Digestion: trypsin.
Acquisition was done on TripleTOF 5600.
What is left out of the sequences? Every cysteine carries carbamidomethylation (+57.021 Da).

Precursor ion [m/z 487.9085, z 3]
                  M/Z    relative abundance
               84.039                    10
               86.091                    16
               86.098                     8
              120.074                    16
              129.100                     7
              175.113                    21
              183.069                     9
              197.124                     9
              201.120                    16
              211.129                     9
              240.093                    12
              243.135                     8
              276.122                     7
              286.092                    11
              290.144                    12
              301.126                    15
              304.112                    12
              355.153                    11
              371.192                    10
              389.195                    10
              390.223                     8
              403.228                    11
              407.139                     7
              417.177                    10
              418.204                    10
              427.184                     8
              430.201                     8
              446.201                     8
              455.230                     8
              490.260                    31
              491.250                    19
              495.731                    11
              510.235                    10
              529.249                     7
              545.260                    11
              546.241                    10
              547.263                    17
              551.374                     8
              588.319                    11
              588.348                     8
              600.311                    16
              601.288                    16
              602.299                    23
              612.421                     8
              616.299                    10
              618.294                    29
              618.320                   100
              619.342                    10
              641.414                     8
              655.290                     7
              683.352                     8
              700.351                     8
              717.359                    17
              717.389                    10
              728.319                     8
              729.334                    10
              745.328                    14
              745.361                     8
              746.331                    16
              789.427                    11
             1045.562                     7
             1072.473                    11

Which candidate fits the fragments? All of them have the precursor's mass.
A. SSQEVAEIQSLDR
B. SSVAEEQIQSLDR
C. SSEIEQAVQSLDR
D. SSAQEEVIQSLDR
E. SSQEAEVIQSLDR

Choice C, SSEIEQAVQSLDR. How many b and y ions match? 4 for A, 4 for B, 8 for C, 4 for D and 4 for E.

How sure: 99%
Annotated peaks:
  86.098 imm. L/I
  276.122 a3
  290.144 y2
  304.112 b3
  371.192 int. IEQ
  403.228 y3
  490.260 y4
  546.241 b5
  600.311 y5-H2O
  601.288 y5-NH3
  618.320 y5
  700.351 y6-NH3
  717.389 y6
  728.319 b7-NH3
  745.328 b7